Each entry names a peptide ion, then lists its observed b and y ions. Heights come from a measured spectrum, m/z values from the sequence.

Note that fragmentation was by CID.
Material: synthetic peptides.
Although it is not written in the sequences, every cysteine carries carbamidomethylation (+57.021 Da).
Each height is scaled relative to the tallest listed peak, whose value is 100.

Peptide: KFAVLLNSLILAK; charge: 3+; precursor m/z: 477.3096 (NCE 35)
147.113 ... 4 "y1" | 218.150 ... 8 "y2"
222.663 ... 2 "y4²⁺" | 276.171 ... 2 "b2"
279.205 ... 4 "y5²⁺" | 280.184 ... 4 "b5²⁺"
322.721 ... 10 "y6²⁺" | 331.234 ... 19 "y3"
336.726 ... 47 "b6²⁺" | 347.208 ... 2 "b3"
379.742 ... 40 "y7²⁺" | 393.747 ... 13 "b7²⁺"
436.284 ... 19 "y8²⁺" | 437.263 ... 19 "b8²⁺"
444.318 ... 44 "y4" | 446.276 ... 29 "b4"
492.826 ... 7 "y9²⁺" | 493.805 ... 15 "b9²⁺"
542.360 ... 5 "y10²⁺" | 550.347 ... 13 "b10²⁺"
557.402 ... 25 "y5" | 559.360 ... 100 "b5"
577.879 ... 2 "y11²⁺" | 606.889 ... 17 "b11²⁺"
642.408 ... 30 "b12²⁺" | 644.434 ... 29 "y6"
651.413 ... 5 "y12²⁺" | 672.444 ... 31 "b6"
758.477 ... 42 "y7" | 786.487 ... 8 "b7"
871.561 ... 2 "y8" | 873.519 ... 3 "b8"

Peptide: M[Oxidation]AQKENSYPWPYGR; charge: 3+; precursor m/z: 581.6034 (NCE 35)
246.632 ... 3 "y4²⁺" | 347.138 ... 2 "b3"
388.198 ... 76 "y6²⁺" | 395.204 ... 1 "y3"
403.179 ... 6 "b7²⁺" | 469.730 ... 9 "y7²⁺"
484.711 ... 36 "b8²⁺" | 492.257 ... 39 "y4"
533.237 ... 9 "b9²⁺" | 570.267 ... 8 "y9²⁺"
604.276 ... 2 "b5" | 626.277 ... 19 "b10²⁺"
678.336 ... 9 "y5" | 698.836 ... 1 "y11²⁺"
718.319 ... 1 "b6" | 775.389 ... 100 "y6"
798.384 ... 1 "y13²⁺" | 805.351 ... 12 "b7"
938.452 ... 1 "y7" | 968.414 ... 39 "b8"

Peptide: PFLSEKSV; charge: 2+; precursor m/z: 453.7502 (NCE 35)
205.118 ... 15 "y2" | 245.128 ... 60 "b2"
331.690 ... 9 "y6²⁺" | 333.213 ... 7 "y3"
351.695 ... 3 "b6²⁺" | 358.213 ... 26 "b3"
395.211 ... 71 "b7²⁺" | 405.224 ... 16 "y7²⁺"
445.245 ... 36 "b4" | 462.256 ... 4 "y4"
549.288 ... 41 "y5" | 574.287 ... 9 "b5"
662.372 ... 100 "y6" | 702.382 ... 29 "b6"
789.414 ... 12 "b7" | 809.440 ... 16 "y7"

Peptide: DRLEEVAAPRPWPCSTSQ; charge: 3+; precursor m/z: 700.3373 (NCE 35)
234.108 ... 5 "y2" | 335.156 ... 2 "y3"
407.209 ... 1 "b7²⁺" | 422.188 ... 3 "y4"
442.727 ... 3 "b8²⁺" | 559.756 ... 2 "y9²⁺"
569.304 ... 27 "b10²⁺" | 608.282 ... 4 "y10²⁺"
617.831 ... 3 "b11²⁺" | 643.305 ... 7 "b5"
679.272 ... 39 "y6" | 710.870 ... 100 "b12²⁺"
742.373 ... 1 "b6" | 759.397 ... 3 "b13²⁺"
813.410 ... 5 "b7" | 839.412 ... 26 "b14²⁺"
857.896 ... 2 "y15²⁺" | 882.928 ... 22 "b15²⁺"
884.447 ... 12 "b8" | 933.452 ... 60 "b16²⁺"
962.404 ... 7 "y8" | 976.968 ... 92 "b17²⁺"
1215.557 ... 2 "y10"

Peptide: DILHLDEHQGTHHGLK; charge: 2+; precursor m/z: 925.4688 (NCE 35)
317.218 ... 7 "y3" | 454.277 ... 21 "y4"
479.261 ... 39 "b4" | 591.336 ... 12 "y5"
592.345 ... 31 "b5" | 630.304 ... 2 "b11²⁺"
686.342 ... 6 "y12²⁺" | 692.384 ... 7 "y6"
698.834 ... 4 "b12²⁺" | 707.372 ... 72 "b6"
749.405 ... 35 "y7" | 754.871 ... 72 "y13²⁺"
767.363 ... 23 "b13²⁺" | 795.874 ... 33 "b14²⁺"
811.413 ... 52 "y14²⁺" | 836.415 ... 33 "b7"
852.416 ... 100 "b15²⁺" | 867.955 ... 75 "y15²⁺"
877.464 ... 17 "y8" | 973.474 ... 29 "b8"
1014.523 ... 50 "y9" | 1101.532 ... 37 "b9"
1143.565 ... 86 "y10" | 1158.554 ... 8 "b10"
1258.592 ... 70 "y11" | 1259.601 ... 17 "b11"
1371.676 ... 50 "y12" | 1396.660 ... 37 "b12"
1508.735 ... 12 "y13" | 1533.719 ... 19 "b13"

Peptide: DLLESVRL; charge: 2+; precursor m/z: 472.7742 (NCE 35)
229.118 ... 42 "b2" | 288.203 ... 18 "y2"
342.202 ... 34 "b3" | 358.719 ... 25 "y6²⁺"
387.271 ... 18 "y3" | 407.227 ... 70 "b7²⁺"
415.261 ... 5 "y7²⁺" | 558.277 ... 7 "b5"
603.346 ... 100 "y5" | 657.345 ... 5 "b6"
716.430 ... 85 "y6" | 813.446 ... 18 "b7"

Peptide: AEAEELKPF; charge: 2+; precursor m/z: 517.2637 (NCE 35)
166.086 ... 4 "y1" | 201.087 ... 32 "b2"
263.139 ... 100 "y2" | 272.124 ... 12 "b3"
391.234 ... 40 "y3" | 401.167 ... 12 "b4"
417.224 ... 14 "y7²⁺" | 434.724 ... 16 "b8²⁺"
481.745 ... 2 "y8²⁺" | 504.318 ... 22 "y4"
530.209 ... 8 "b5" | 633.361 ... 27 "y5"
643.293 ... 60 "b6" | 762.403 ... 20 "y6"
771.388 ... 77 "b7" | 833.440 ... 59 "y7"
868.441 ... 3 "b8"

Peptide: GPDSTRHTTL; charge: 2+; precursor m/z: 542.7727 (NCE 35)
233.150 ... 4 "y2" | 270.108 ... 5 "b3"
307.648 ... 3 "b6²⁺" | 314.182 ... 1 "y5²⁺"
334.197 ... 2 "y3" | 357.140 ... 4 "b4"
376.178 ... 2 "b7²⁺" | 408.222 ... 9 "y7²⁺"
426.702 ... 36 "b8²⁺" | 458.188 ... 36 "b5"
465.736 ... 14 "y8²⁺" | 471.256 ... 1 "y4"
477.225 ... 100 "b9²⁺" | 514.262 ... 2 "y9²⁺"
614.289 ... 8 "b6" | 627.357 ... 3 "y5"
728.405 ... 3 "y6" | 751.348 ... 10 "b7"
815.437 ... 9 "y7" | 852.396 ... 7 "b8"
930.464 ... 2 "y8" | 953.444 ... 2 "b9"

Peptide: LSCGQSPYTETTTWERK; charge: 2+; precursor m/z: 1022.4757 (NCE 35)
303.214 ... 3 "y2" | 432.257 ... 4 "y3"
546.234 ... 3 "b5" | 618.336 ... 11 "y4"
633.266 ... 4 "b6" | 706.346 ... 5 "y11²⁺"
719.383 ... 12 "y5" | 749.862 ... 5 "y12²⁺"
813.892 ... 2 "y13²⁺" | 820.431 ... 13 "y6"
842.402 ... 11 "y14²⁺" | 893.382 ... 4 "b8"
921.479 ... 27 "y7" | 922.418 ... 40 "y15²⁺"
949.423 ... 4 "b16²⁺" | 965.934 ... 16 "y16²⁺"
994.430 ... 3 "b9" | 1050.521 ... 14 "y8"
1123.472 ... 4 "b10" | 1151.569 ... 21 "y9"
1224.520 ... 2 "b11" | 1314.632 ... 7 "y10"
1325.568 ... 1 "b12" | 1411.685 ... 100 "y11"
1426.615 ... 2 "b13" | 1498.717 ... 40 "y12"
1612.695 ... 2 "b14" | 1626.776 ... 2 "y13"
1683.797 ... 6 "y14" | 1741.737 ... 3 "b15"

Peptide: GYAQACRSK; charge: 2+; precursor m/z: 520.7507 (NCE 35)
147.113 ... 1 "y1" | 221.092 ... 32 "b2"
234.145 ... 7 "y2" | 275.642 ... 4 "y4²⁺"
292.129 ... 22 "b3" | 311.160 ... 2 "y5²⁺"
375.190 ... 20 "y6²⁺" | 390.246 ... 17 "y3"
404.182 ... 4 "b7²⁺" | 410.708 ... 100 "y7²⁺"
420.188 ... 11 "b4" | 447.698 ... 19 "b8²⁺"
491.225 ... 18 "b5" | 492.240 ... 80 "y8²⁺"
550.277 ... 39 "y4" | 621.314 ... 84 "y5"
651.255 ... 13 "b6" | 749.372 ... 36 "y6"
807.357 ... 11 "b7" | 820.409 ... 33 "y7"
894.389 ... 19 "b8"

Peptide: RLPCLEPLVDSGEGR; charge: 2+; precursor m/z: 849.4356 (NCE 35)
490.273 ... 2 "b8²⁺" | 505.237 ... 73 "y5"
527.276 ... 1 "b4" | 620.263 ... 3 "y6"
640.360 ... 3 "b5" | 714.843 ... 2 "y13²⁺"
719.332 ... 2 "y7" | 762.380 ... 1 "b14²⁺"
769.403 ... 31 "b6" | 771.385 ... 3 "y14²⁺"
832.416 ... 4 "y8" | 929.469 ... 29 "y9"
979.539 ... 4 "b8" | 1058.511 ... 3 "y10"
1078.608 ... 10 "b9" | 1171.595 ... 4 "y11"
1193.635 ... 100 "b10" | 1280.667 ... 2 "b11"
1337.688 ... 2 "b12" | 1428.679 ... 13 "y13"
1466.731 ... 16 "b13" | 1523.752 ... 3 "b14"
1541.763 ... 7 "y14"

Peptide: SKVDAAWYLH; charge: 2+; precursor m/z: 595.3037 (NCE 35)
216.134 ... 26 "b2" | 269.161 ... 9 "y2"
315.203 ... 18 "b3" | 430.230 ... 21 "b4"
432.224 ... 24 "y3" | 487.740 ... 6 "y8²⁺"
501.267 ... 29 "b5" | 517.769 ... 12 "b9²⁺"
551.788 ... 21 "y9²⁺" | 572.304 ... 44 "b6"
618.303 ... 44 "y4" | 689.341 ... 38 "y5"
758.383 ... 24 "b7" | 760.378 ... 41 "y6"
875.405 ... 88 "y7" | 921.446 ... 12 "b8"
974.473 ... 100 "y8" | 1034.531 ... 59 "b9"

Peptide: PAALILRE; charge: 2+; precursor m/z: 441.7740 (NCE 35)
148.060 ... 2 "y1" | 169.097 ... 35 "b2"
240.134 ... 42 "b3" | 304.162 ... 11 "y2"
353.218 ... 36 "b4" | 368.247 ... 54 "b7²⁺"
417.246 ... 47 "y3" | 466.302 ... 19 "b5"
530.330 ... 76 "y4" | 579.386 ... 6 "b6"
643.414 ... 42 "y5" | 714.451 ... 100 "y6"
735.488 ... 5 "b7" | 785.488 ... 30 "y7"